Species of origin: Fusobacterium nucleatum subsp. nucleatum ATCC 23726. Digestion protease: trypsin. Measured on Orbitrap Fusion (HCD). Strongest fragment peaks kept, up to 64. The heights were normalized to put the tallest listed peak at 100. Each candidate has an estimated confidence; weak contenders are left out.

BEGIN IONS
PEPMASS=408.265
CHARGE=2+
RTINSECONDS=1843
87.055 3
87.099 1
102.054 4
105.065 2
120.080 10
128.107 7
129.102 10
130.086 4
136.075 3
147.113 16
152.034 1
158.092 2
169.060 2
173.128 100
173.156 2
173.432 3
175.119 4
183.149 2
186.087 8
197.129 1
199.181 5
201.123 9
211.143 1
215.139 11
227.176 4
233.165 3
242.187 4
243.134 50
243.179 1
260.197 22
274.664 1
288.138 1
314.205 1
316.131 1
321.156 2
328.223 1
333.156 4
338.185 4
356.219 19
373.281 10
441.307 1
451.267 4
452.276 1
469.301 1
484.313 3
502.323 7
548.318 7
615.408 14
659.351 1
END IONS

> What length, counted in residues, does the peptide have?
7 amino acid residues.

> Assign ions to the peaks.
102.05 = E immonium, 129.10 = y1-H2O+, 130.09 = y1-NH3+, 147.11 = y1+, 173.13 = a2+, 199.18 = int II-CO, 201.12 = b2+, 215.14 = int IE-CO, 227.18 = int II, 242.19 = y2-H2O+, 243.13 = int IE, 260.20 = y2+, 314.21 = b3+, 356.22 = int IIE, 373.28 = y3+, 469.30 = int IIEI, 484.31 = y4-H2O+, 502.32 = y4+, 615.41 = y5+

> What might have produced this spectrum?
SIIEILK
Estimated confidence: 0.85
Alternatives: TVLELLK, probability 0.05

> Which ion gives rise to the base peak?
mz=173.128; ion=a2+; description=the first 2 residues (SI), charge 1+, minus CO

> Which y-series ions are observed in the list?
y1, y2, y3, y4 and y5.